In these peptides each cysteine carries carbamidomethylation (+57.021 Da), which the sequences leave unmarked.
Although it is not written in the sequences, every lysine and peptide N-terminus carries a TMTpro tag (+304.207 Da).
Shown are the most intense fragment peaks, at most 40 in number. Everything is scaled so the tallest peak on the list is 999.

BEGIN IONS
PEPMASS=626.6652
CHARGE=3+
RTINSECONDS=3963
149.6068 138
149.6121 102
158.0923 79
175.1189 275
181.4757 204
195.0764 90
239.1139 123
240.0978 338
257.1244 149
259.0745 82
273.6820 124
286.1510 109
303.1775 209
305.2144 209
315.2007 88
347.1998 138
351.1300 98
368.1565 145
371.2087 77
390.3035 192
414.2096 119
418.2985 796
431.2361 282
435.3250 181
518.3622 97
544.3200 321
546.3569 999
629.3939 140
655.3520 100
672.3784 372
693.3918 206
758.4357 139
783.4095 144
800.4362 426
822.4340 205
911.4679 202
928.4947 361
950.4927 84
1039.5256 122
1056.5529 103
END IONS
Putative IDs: {"LQM[Oxidation]EQQQQLQQR": "99%"}
PTMs: oxidation on M3
Explained intensity: 77%
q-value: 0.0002
Stretches of unproven order: none
Fragment assignments: {"b2": 546.3569, "b1": 418.2985, "y6": 800.4362, "y5": 672.3784, "y7": 928.4947, "y4": 544.3200, "y3": 431.2361, "y1": 175.1189, "whole tag": 305.2144, "y2": 303.1775, "b3": 693.3918, "b4": 822.4340, "y7-NH3": 911.4679, "a1": 390.3035, "int. QQ": 257.1244, "y6-NH3": 783.4095, "b3-CH4SO": 629.3939, "b4-CH4SO": 758.4357, "y8-NH3": 1039.5256, "y3-NH3": 414.2096, "y2-NH3": 286.1510, "y8": 1056.5529, "y5-NH3": 655.3520, "a2": 518.3622, "b5": 950.4927, "y1-NH3": 158.0923}

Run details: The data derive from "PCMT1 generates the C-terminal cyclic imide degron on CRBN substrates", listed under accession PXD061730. The study covers Homo sapiens and Mus musculus. Sample conditions: run type: fraction series; material: hippocampus; tmt channels: wild type and Crbn knockout mice (4 each); fraction: 4. Peptides were produced with trypsin as the protease. Instrument = Orbitrap Eclipse; fragmentation = HCD.